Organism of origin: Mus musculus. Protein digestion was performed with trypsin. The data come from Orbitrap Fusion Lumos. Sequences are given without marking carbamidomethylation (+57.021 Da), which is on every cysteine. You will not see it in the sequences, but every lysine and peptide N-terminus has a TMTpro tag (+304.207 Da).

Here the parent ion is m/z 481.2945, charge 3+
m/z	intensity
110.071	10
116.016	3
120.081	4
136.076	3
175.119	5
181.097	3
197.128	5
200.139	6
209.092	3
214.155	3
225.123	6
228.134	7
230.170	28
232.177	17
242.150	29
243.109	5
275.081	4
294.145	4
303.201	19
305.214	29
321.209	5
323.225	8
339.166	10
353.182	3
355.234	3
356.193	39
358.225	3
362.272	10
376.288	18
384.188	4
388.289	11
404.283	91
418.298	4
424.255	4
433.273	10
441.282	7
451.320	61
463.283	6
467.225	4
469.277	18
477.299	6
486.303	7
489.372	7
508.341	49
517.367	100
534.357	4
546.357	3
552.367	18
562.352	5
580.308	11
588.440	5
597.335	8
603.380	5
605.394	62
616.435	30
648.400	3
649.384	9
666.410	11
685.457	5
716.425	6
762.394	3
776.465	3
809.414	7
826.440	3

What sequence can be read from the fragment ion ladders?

Precursor: m/z 481.2945; charge: 3+; neutral mass: 1440.862 Da.

y series, reading in from the C-terminus, initial value water plus a proton (19.018):
y1 451.320: +432.302 = K(+304.21)
y2 552.367: +101.047 = T
y3 666.410: +114.043 = N
y4 826.440: +160.030 = C(+57.02)
Delta (MH+ - last y): 615.43 = an unread stretch

The b ladder begins at 1.007 (a proton) and is read from the N-terminus:
b1 404.283: +403.276 = V with the terminal +304.21
b2 517.367: +113.084 = L/I
b3 616.435: +99.068 = V
b4 776.465: +160.030 = C(+57.02)
Gap from the last b ion to MH+ - H2O: 647.39 = an unread stretch

VIVCNTK, calculated mass 1440.862 Da, is the peptide that was matched. The masses do not tell L from I, so that choice is not read from the ladders.

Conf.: very high
Matched peaks: b2 at 517.37 | b1 at 404.28 | y1 at 451.32 | b3 at 616.44 | whole tag at 305.21 | a1 at 376.29 | y2 at 552.37 | y3 at 666.41 | y3-17 at 649.38 | a2 at 489.37 | y4-17 at 809.41 | a3 at 588.44 | internal-CN at 275.08 | y2-18 at 534.36 | b4 at 776.47 | y3-18 at 648.40 | y4 at 826.44